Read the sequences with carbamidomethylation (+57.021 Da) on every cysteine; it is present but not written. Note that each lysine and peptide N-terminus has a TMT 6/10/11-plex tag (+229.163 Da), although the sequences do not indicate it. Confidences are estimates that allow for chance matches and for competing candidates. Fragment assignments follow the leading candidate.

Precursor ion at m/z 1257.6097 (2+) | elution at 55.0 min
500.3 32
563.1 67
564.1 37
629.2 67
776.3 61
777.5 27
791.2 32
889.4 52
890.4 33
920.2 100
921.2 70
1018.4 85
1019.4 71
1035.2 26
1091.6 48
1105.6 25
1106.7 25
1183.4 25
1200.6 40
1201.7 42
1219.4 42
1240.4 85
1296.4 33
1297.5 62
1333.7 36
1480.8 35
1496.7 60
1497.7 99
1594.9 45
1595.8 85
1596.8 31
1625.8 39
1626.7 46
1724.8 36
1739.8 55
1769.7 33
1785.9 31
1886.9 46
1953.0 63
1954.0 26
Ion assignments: 920.2 = y7, 1018.4 = b7, 921.2 = y7 M+1, 629.2 = b4, 563.1 = y4, 776.3 = b5, 1496.7 = y12, 889.4 = b6, 1626.7 = y13 M+1, 1594.9 = b12, 1200.6 = b9-H2O, 1625.8 = y13, 1296.4 = y10, 890.4 = b6 M+1, 791.2 = y6, 500.3 = b3, 777.5 = b5 M+1, 1035.2 = y8, 1105.6 = b8
Top candidate: AAQEFLESLNFDEIDECVR, very strong, 99%
Mods: only the fixed ones
Mass error: +4.0 ppm
Matched intensity: 48%
Bond coverage: 11 of 18
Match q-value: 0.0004
Taxon: Homo sapiens

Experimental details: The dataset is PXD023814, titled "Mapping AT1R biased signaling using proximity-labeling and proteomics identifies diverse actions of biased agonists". The sample analysed here came from Homo sapiens. Recorded for this sample: material: cells (streptavidin-enriched proximity-labeled proteins); genotype: doxycycline-inducible AT1R-APEX overexpression; extract: biotin-streptavidin enrichment; method: TMT multiplexed labeling, Orbitrap. Protein digestion was performed with trypsin. Acquired with CID fragmentation. Fragment m/z values are accurate only to about 0.5.